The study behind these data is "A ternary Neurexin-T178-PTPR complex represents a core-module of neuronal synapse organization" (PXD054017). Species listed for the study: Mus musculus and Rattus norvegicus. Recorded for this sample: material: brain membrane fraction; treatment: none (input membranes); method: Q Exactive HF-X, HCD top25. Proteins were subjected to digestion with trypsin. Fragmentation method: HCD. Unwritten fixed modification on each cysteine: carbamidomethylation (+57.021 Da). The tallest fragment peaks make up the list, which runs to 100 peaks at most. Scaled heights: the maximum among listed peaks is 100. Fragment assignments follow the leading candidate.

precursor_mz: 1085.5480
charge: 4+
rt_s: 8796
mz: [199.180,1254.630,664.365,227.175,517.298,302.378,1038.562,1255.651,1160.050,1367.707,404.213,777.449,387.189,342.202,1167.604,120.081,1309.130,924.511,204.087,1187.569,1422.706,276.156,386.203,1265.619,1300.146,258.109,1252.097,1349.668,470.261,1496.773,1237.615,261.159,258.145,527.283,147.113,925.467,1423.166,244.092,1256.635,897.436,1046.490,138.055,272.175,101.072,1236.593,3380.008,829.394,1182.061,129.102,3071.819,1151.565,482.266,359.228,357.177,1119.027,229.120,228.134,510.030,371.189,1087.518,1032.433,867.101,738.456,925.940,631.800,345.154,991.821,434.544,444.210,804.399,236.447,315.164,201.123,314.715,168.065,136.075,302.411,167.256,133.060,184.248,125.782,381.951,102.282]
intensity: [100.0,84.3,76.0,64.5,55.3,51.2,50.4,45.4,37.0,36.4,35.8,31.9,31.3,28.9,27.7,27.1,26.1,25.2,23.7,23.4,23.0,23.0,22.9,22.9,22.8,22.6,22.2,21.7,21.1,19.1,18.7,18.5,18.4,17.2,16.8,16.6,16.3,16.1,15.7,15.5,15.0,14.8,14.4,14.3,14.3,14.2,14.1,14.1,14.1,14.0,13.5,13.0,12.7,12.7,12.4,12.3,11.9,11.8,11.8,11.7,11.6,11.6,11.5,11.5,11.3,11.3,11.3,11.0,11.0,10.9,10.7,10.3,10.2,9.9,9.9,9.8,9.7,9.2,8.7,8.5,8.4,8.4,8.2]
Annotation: 147.113 [y1 +K], 276.156 [y2 +E], 404.213 [y3 +Q], 517.298 [y4 +L], 664.365 [y5 +F], 777.449 [y6 +L], 924.511 [y7 +F], 1038.562 [y8 +N], 1167.604 [y9 +E], 1254.630 [y10 +S], 1367.707 [y11 +L], 1496.773 [y12 +E], 227.175 [b2 +LL], 342.202 [b3 +D], 470.261 [b4 +Q], 527.283 [b5 +G], 1160.050 [b20²⁺], 129.102 [y1-H2O], 258.145 [y2-H2O], 386.203 [y3-H2O], 387.189 [y3-NH3], 1237.615 [y10-NH3], 804.399 [y13-NH3²⁺], 199.180 [a2], 201.123 [internal LS], 228.134 [internal VQ], 229.120 [internal LD], 244.092 [internal DQ], 258.109 [internal QE], 261.159 [internal FL], 315.164 [internal SVQ], 357.177 [internal LDQ], 371.189 [internal QEL], 444.210 [internal SVQE], 101.072 [immonium Q], 120.081 [immonium F], 1255.651 [y10 M+1], 1256.635 [y10 M+2]
Ranking:
1. LLDQGPLCLSESLLHQDHFDPLSVQELSENFLFLQEK - 99%
Modified residues: only the fixed ones
Molecular formula: C195H300N48O62S
Theoretical neutral mass: 4338.1518 Da
Intensity explained: 62%
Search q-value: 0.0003
Protein: Serine/threonine-protein kinase LMTK2 (Lmtk2, Q3TYD6)